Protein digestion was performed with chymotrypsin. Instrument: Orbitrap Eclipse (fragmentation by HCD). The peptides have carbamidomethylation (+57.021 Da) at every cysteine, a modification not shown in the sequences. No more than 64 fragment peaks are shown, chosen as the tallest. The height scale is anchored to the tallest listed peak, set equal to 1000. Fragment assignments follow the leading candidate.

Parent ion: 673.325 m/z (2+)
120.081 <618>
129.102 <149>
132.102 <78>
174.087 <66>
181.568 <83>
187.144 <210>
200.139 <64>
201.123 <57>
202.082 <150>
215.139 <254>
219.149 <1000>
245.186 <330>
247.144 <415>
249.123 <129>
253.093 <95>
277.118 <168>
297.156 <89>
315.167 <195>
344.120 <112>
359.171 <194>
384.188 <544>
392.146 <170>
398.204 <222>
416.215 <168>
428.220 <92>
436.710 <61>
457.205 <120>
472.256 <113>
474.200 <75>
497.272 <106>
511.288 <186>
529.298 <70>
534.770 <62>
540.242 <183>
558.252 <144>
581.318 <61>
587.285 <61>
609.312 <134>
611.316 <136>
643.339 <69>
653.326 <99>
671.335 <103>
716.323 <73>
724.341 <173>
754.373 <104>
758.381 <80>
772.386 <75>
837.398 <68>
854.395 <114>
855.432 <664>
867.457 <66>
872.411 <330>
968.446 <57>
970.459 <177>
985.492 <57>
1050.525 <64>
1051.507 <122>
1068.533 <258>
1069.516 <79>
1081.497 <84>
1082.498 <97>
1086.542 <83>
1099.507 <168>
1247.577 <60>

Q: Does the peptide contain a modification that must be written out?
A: No reportable modification.

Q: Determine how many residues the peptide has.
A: 11 amino acid residues.

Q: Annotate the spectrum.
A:
m/z 132.102: y1 +L
m/z 384.188: y3 +HD
m/z 497.272: y4 +I
m/z 611.316: y5 +N
m/z 758.381: y6 +F
m/z 855.432: y7 +P
m/z 428.220: y7^2
m/z 970.459: y8 +D
m/z 247.144: b2 +VF
m/z 1099.507: b9
m/z 297.156: y5-H2O^2
m/z 1081.497: b9-H2O
m/z 1082.498: b9-NH3
m/z 219.149: a2
m/z 249.123: int FE-CO
m/z 253.093: int HD
m/z 277.118: int FE
m/z 359.171: int PFN
m/z 392.146: int FED
m/z 472.256: int PFNI
m/z 474.200: int DPFN
m/z 609.312: int PFNIH
m/z 724.341: int PFNIHD
m/z 120.081: imm. F

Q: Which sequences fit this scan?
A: VFEDPFNIHDL (prob. 0.99)

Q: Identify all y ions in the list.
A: y1, y3, y4, y5, y6, y7 and y8.

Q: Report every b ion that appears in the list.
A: b2 and b9.

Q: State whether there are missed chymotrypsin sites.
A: 2, after F2 and F6.

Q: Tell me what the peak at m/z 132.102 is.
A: You are looking at y1 at m/z 132.102, which corresponds to the last residue (L), charge 1+.